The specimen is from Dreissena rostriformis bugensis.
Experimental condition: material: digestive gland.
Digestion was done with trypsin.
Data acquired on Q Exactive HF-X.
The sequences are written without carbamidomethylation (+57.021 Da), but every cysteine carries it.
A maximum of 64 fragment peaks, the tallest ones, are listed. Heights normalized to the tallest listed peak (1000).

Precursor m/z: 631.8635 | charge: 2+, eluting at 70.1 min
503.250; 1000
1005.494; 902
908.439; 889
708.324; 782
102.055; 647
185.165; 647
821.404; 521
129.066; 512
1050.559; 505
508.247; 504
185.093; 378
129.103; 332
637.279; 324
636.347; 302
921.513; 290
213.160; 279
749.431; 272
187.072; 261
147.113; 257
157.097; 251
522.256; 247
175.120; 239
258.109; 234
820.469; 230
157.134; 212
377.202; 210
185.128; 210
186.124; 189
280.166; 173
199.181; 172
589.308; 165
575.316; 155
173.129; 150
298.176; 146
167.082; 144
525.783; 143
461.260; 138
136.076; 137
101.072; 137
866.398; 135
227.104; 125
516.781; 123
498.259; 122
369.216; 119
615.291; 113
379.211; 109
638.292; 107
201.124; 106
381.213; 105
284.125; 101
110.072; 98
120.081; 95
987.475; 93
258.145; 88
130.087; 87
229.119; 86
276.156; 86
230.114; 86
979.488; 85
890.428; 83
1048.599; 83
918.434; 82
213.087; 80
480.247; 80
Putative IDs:
1. LVETAIKEFGR, fairly confident
Modified residues: none
Monoisotopic mass: 1261.7030 Da
Precursor mass error: +7.4 ppm
Cleavages seen: 9 of 10
From protein: Peroxisomal multifunctional enzyme type 2 (DPMN_113046, A0A9D4KHP8)
Position in protein: 82-92
Measured neutral mass: 1261.712 Da
Peak annotations:
102.055: immonium E
185.165: a2
1050.559: y9
508.247: y4
636.347: y5
921.513: y8
213.160: b2
749.431: y6
175.120: y1
820.469: y7
575.316: y10 2+
525.783: y9 2+
461.260: y8 2+
516.781: y9-H2O 2+
379.211: y3
120.081: immonium F
Probably mixed in: AGEPSLAEMTEK (2+), giving b2 129.066, y1 147.113, b3 258.109, y2 276.156, y3 377.202, y6 708.324, y7 821.404, y8 908.439, y9 1005.494